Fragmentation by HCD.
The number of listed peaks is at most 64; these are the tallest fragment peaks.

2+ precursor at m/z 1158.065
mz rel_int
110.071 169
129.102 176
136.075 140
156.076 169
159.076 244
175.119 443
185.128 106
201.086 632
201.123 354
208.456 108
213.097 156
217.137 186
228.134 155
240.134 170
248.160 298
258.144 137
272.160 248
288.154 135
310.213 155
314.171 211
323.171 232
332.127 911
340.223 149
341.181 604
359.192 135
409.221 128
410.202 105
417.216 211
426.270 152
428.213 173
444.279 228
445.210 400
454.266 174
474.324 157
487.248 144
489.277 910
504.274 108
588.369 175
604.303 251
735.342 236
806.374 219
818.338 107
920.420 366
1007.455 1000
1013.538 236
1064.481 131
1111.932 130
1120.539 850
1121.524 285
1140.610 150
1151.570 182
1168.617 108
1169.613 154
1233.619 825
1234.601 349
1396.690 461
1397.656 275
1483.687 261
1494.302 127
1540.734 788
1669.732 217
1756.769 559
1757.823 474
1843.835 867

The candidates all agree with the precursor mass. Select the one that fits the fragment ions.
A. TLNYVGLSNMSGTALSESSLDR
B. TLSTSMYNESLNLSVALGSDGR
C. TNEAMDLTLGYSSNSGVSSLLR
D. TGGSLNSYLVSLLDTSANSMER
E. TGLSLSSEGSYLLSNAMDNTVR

It is E, TGLSLSSEGSYLLSNAMDNTVR.

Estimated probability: 99%
Fragment assignments: 136.075 (imm. Y), 159.076 (b2), 175.119 (y1), 201.123 (int LS), 240.134 (int GLS-H2O), 258.144 (int GLS), 272.160 (b3), 288.154 (int SLS), 341.181 (b4-H2O), 359.192 (b4), 454.266 (b5-H2O), 489.277 (y4), 604.303 (y5), 735.342 (y6), 806.374 (y7), 920.420 (y8), 1007.455 (y9), 1064.481 (b11-H2O), 1120.539 (y10), 1233.619 (y11), 1396.690 (y12), 1540.734 (y14), 1843.835 (y17)